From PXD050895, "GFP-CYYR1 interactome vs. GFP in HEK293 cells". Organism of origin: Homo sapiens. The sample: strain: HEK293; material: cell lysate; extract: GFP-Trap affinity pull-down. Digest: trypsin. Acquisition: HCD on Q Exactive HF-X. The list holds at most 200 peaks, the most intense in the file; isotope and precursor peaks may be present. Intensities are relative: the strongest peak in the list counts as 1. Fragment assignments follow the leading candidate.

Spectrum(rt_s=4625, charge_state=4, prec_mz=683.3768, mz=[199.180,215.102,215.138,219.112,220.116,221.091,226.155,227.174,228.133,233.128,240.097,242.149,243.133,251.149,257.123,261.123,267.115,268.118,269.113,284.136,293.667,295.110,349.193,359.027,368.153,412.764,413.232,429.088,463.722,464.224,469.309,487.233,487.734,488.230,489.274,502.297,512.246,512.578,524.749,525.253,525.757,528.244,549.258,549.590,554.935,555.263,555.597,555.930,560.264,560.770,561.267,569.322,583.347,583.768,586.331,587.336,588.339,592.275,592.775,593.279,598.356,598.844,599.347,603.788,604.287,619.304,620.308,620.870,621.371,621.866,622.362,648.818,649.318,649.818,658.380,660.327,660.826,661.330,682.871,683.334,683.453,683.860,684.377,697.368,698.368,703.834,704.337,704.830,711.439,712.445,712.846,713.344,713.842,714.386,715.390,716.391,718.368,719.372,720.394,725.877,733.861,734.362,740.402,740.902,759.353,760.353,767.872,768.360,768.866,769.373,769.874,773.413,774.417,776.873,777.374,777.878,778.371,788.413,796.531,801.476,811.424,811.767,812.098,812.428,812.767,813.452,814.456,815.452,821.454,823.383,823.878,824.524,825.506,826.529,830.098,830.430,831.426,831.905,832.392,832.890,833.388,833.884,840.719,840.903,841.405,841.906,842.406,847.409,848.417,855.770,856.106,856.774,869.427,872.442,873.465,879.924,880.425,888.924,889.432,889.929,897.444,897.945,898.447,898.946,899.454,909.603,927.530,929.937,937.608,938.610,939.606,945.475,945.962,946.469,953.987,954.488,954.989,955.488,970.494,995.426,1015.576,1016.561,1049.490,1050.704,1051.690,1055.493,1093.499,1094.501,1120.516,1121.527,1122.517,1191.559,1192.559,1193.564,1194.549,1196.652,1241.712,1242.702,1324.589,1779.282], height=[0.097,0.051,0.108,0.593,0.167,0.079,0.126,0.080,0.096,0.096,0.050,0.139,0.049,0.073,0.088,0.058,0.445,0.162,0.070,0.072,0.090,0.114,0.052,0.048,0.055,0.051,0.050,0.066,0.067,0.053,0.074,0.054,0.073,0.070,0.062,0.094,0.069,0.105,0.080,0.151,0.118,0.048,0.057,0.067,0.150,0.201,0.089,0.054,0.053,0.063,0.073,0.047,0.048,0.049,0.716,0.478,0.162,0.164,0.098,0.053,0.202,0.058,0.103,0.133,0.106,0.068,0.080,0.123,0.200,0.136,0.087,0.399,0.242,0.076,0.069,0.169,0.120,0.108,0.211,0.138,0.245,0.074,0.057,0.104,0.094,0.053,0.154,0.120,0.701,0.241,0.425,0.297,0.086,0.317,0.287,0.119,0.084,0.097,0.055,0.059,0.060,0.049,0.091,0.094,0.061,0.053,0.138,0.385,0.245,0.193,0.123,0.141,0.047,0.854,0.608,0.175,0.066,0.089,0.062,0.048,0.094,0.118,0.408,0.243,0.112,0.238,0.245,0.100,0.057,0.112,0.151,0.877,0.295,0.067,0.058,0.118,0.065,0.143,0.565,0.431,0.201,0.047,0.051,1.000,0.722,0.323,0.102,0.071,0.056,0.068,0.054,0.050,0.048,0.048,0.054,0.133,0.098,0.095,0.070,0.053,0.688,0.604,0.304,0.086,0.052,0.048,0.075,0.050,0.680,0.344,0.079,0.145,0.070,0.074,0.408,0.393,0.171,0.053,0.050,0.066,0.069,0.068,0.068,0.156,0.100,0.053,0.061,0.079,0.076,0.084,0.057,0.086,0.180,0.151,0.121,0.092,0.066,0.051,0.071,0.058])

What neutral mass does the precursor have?
The calculation (m/z − 1.00728) × 4 returns 2729.478 Da.

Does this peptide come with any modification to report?
No, nothing to report.

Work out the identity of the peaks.
int(LL-CO) 199.180
int(EL-CO) 215.138
b5-H2O^2+ 226.155
int(LL) 227.174
int(LQ) 242.149
int(EL) 243.133
int(QQ) 257.123
b8^2+ 412.764
y7^2+ 463.722
y7^2+ isotope 464.224
b5 469.309
y8^2+ 528.244
y9-NH3^2+ 583.768
y9^2+ 592.275
y9^2+ isotope 592.775
y9^2+ 2nd isotope 593.279
b6 598.356
y10^2+ 648.818
y10^2+ isotope 649.318
y10^2+ 2nd isotope 649.818
y11-H2O^2+ 703.834
y11-NH3^2+ 704.337
b7 711.439
b7 isotope 712.445
y11^2+ 712.846
y11^2+ isotope 713.344
y11^2+ 2nd isotope 713.842
y12-H2O^2+ 767.872
y12-NH3^2+ 768.360
y12-NH3^2+ isotope 768.866
y12-NH3^2+ 2nd isotope 769.373
y12-NH3^2+ 3rd isotope 769.874
y12^2+ 776.873
y12^2+ isotope 777.374
y12^2+ 2nd isotope 777.878
a8 796.531
y20^3+ 811.424
b8 824.524
y13-H2O^2+ 831.905
y13-NH3^2+ 832.392
y13-NH3^2+ isotope 832.890
y13-NH3^2+ 2nd isotope 833.388
y13-NH3^2+ 3rd isotope 833.884
y13^2+ 840.903
y13^2+ isotope 841.405
y13^2+ 2nd isotope 841.906
y13^2+ 3rd isotope 842.406
y14-NH3^2+ 888.924
y14-NH3^2+ isotope 889.432
y14-NH3^2+ 2nd isotope 889.929
y14^2+ 897.444
y14^2+ isotope 897.945
y14^2+ 2nd isotope 898.447
y14^2+ 3rd isotope 898.946
b9 937.608
b9 isotope 938.610
b9 2nd isotope 939.606
y15-NH3^2+ 945.475
y15^2+ 953.987
y15^2+ isotope 954.488
y15^2+ 2nd isotope 954.989
y15^2+ 3rd isotope 955.488
b10 1050.704
y8 1055.493

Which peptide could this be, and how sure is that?
KGLLGELILLQQQIQEHEEEARR
Posterior probability: 0.99

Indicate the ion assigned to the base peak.
The peak at m/z 840.903 is y13^2+: the last 13 residues (QQQIQEHEEEARR), charge 2+.

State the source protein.
Isoform 2 of Dynamin-like GTPase OPA1, mitochondrial (OPA1, O60313-2), residues 208 to 230; it is shared, with other genes numbering 2.

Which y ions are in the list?
y7, y8, y9, y10, y11, y12, y13, y14, y15 and y20.